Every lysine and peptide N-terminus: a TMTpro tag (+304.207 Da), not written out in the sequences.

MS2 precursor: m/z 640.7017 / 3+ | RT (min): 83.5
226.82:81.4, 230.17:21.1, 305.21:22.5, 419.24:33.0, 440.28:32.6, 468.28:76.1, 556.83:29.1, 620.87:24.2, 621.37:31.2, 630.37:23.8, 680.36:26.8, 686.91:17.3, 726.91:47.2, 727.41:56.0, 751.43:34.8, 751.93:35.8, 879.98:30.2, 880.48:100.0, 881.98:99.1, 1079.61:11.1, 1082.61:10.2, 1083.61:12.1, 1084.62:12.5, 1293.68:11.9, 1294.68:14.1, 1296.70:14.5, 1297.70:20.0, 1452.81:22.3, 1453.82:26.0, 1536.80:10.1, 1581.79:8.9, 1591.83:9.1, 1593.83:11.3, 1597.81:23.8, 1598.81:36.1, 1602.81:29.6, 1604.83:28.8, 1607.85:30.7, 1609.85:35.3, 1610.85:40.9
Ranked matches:
* YPDKFLEMIR (confident, 99%)
PTMs: only the fixed ones; Calculated mass: 1919.0836 Da; Mass error: -0.2 ppm; Source protein: Uncharacterized protein (Bd2092, Q6MLC1); Residues: 235-244; Precursor neutral mass: 1919.083 Da; Order taken from the database: P2-D3, M8-R10
What each peak is:
mz,ion
305.21,whole tag
419.24,y(3)+
440.28,a(1)+
468.28,b(1)+
556.83,b(4)++
620.87,y(7)++
621.37,y(7)++ isotope
630.37,b(5)++
680.36,b(3)+
686.91,b(6)++
726.91,y(9)++
727.41,y(9)++ isotope
751.43,b(7)++
751.93,b(7)++ isotope
1452.81,y(9)+
1453.82,y(9)+ isotope

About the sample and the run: Sampled organism(s): Bdellovibrio bacteriovorus HD100. Experimental condition: strain: HD100 and K-12 MG1655; material: cell pellet; genotype: wild type; medium: Ca/HEPES buffer. Proteolysis was carried out with trypsin. Spectrometer: Orbitrap Fusion Lumos.